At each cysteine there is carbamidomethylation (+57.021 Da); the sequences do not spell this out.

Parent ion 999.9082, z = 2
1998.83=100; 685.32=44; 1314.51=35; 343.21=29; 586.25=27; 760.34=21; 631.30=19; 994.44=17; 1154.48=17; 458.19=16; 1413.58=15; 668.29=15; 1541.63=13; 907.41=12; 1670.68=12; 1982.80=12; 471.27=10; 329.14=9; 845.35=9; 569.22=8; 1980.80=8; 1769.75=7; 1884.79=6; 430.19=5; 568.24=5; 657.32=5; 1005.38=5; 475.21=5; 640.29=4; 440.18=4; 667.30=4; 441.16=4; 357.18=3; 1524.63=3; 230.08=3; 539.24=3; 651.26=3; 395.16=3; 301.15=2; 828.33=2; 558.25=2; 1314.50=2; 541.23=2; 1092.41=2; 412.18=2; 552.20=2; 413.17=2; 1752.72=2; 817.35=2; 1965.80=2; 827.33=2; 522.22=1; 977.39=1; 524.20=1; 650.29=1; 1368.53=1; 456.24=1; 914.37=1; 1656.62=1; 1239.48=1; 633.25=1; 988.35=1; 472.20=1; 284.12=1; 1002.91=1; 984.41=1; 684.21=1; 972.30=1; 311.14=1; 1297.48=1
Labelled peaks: 343.21 is y3 | 471.27 is y4 | 631.30 is y5 | 760.34 is y6 | 907.41 is y7 | 994.44 is y8 | 1154.48 is y9 | 1314.51 is y10 | 1413.58 is y11 | 1541.63 is y12 | 1670.68 is y13 | 1769.75 is y14 | 1884.79 is y15 | 230.08 is b2 | 329.14 is b3 | 458.19 is b4 | 586.25 is b5 | 685.32 is b6 | 845.35 is b7 | 1005.38 is b8 | 1092.41 is b9 | 1239.48 is b10 | 1368.53 is b11 | 1656.62 is b13 | 1297.48 is y10-NH3 | 1752.72 is y14-NH3 | 311.14 is b3-H2O | 440.18 is b4-H2O | 441.16 is b4-NH3 | 568.24 is b5-H2O | 569.22 is b5-NH3 | 667.30 is b6-H2O | 668.29 is b6-NH3 | 827.33 is b7-H2O | 828.33 is b7-NH3 | 988.35 is b8-NH3 | 301.15 is a3 | 430.19 is a4 | 558.25 is a5 | 657.32 is a6 | 817.35 is a7 | 977.39 is a8 | 357.18 is internal VEQ
Leading candidate: NN[+0.9840]VEQVCCSFECQPAR
Chance of being right: 75%
Lower-ranked matches: N[+0.9840]NVEQVCCSFECQPAR - 25%
Organism: Homo sapiens | Observed mass: 1997.802 Da

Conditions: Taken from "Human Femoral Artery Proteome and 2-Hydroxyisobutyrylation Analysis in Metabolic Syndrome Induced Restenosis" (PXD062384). Source organism: Homo sapiens. The digestion used trypsin. The spectra were recorded on timsTOF Pro. These are deconvoluted peaks, so an ion of higher charge, the precursor included, can appear at its 1+ m/z.